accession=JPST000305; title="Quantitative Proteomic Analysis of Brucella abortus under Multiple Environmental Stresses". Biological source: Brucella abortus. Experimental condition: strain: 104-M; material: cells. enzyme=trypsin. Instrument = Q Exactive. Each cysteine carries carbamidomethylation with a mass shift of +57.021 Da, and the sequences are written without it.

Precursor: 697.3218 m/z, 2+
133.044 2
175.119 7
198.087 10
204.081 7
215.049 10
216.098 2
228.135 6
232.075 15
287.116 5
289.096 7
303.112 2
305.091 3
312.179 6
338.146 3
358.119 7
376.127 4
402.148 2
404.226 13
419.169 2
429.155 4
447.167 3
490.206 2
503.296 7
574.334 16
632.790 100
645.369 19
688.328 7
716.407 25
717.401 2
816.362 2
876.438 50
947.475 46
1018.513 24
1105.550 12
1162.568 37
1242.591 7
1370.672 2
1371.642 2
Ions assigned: y1+ at 175.119; y4+ at 404.226; y5+ at 503.296; y6+ at 574.334; y7+ at 645.369; y8+ at 716.407; y9+ at 876.438; y10+ at 947.475; y11+ at 1018.513; y12+ at 1105.550; y13+ at 1162.568; b2+ at 232.075; b3+ at 289.096; b4+ at 376.127; b5+ at 447.167; b4-H2O+ at 358.119; b5-H2O+ at 429.155; a2+ at 204.081; a5+ at 419.169; internal GSA-H2O at 198.087; internal GSA at 216.098; internal AAC at 303.112; internal CGS at 305.091; C(cam) immonium at 133.044
Leading candidate: ACGSAACAAAVSAAR (prob. 99%)
PTMs: only the fixed ones
Calculated monoisotopic mass: 1392.6238 Da
Error: +3.7 ppm
Cleavages seen: 11 of 14
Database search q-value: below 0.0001
Observed mass: 1392.629 Da
Order not fixed by the main ion series: A1-C2, S12-A14